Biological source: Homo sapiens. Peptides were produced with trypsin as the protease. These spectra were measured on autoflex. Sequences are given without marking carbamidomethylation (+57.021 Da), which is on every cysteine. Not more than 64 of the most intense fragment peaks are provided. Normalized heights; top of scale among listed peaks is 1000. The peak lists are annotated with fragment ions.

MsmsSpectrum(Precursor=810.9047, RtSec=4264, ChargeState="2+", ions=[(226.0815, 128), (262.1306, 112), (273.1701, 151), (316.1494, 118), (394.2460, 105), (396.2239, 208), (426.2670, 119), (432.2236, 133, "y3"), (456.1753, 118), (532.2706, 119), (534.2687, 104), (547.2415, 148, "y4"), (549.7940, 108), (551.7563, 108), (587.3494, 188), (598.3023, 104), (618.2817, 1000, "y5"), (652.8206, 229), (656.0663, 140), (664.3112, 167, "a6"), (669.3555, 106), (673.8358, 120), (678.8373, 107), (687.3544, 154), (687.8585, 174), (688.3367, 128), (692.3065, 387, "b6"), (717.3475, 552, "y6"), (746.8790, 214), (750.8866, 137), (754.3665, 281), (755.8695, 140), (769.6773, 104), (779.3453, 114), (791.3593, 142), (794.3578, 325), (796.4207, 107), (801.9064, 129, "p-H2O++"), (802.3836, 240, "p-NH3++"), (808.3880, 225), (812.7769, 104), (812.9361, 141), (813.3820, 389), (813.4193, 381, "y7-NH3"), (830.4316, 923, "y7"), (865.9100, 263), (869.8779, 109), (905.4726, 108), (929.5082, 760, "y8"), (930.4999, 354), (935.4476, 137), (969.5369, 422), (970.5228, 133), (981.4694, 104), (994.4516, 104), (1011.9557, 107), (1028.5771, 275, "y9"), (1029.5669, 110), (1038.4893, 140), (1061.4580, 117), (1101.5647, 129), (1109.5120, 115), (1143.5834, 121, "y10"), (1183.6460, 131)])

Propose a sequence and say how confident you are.
GLFCDVVLVADEQR
How sure: 99%